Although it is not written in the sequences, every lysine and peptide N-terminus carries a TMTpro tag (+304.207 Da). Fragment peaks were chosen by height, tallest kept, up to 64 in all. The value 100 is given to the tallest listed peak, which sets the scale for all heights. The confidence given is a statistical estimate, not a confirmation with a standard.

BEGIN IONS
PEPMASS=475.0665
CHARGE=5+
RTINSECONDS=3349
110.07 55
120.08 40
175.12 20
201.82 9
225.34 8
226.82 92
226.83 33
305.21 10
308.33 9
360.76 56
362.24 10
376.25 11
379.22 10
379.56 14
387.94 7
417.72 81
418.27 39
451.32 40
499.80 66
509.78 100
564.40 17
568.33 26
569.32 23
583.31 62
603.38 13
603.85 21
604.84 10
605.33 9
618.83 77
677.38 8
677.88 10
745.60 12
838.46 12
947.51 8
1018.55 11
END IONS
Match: REEDLAFAHYN(+0.98)LKR [confident, 98%]
Mods: deamidation on N11
Bonds covered: 9 of 13
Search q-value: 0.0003
Protein: Acyl-coenzyme A dehydrogenase (Bd2174, Q6ML47)
Protein positions: 644-657
Order not shown by the fragments: R1-D4, L12-K13
Explained peaks:
imm(H): 110.07
imm(F): 120.08
y1: 175.12
intact tag: 305.21
y3^2+: 360.76
y6^3+: 379.22
b4^2+: 417.72
y4^2+: 418.27
y5^2+: 499.80
b6^2+: 509.78
y6^2+: 568.33
b7^2+: 583.31
y7^2+: 603.85
b8^2+: 618.83
y8^2+: 677.38
y8^2+ M+1: 677.88
b5: 947.51
b6: 1018.55

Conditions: Cleavage enzyme: trypsin. Which instrument? Orbitrap Fusion Lumos.